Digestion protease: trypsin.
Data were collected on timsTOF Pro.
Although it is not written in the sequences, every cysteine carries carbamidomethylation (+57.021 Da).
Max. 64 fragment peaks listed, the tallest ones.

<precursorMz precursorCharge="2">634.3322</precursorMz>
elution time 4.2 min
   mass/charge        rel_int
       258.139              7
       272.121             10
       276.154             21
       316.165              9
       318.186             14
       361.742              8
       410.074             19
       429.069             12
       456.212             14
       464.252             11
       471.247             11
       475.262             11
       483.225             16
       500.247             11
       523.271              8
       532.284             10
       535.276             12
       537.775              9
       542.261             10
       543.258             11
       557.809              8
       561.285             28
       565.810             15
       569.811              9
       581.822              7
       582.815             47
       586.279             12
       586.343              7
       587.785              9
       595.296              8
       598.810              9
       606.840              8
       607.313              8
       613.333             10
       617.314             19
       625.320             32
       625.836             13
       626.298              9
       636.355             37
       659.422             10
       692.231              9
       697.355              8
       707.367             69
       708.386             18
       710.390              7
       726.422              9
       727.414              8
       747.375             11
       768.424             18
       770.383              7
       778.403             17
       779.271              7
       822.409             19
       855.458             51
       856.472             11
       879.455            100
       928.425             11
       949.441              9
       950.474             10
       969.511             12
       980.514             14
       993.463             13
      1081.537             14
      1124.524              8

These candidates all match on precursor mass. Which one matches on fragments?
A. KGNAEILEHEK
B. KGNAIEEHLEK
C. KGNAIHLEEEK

Candidate A.

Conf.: highly likely, 90%
Matched peaks:
276.154,y2
542.261,y4
768.424,y6
500.247,b5
613.333,b6
726.422,b7
855.458,b8
561.285,b10++
879.455,y7-H2O
483.225,b5-NH3
625.320,p-H2O++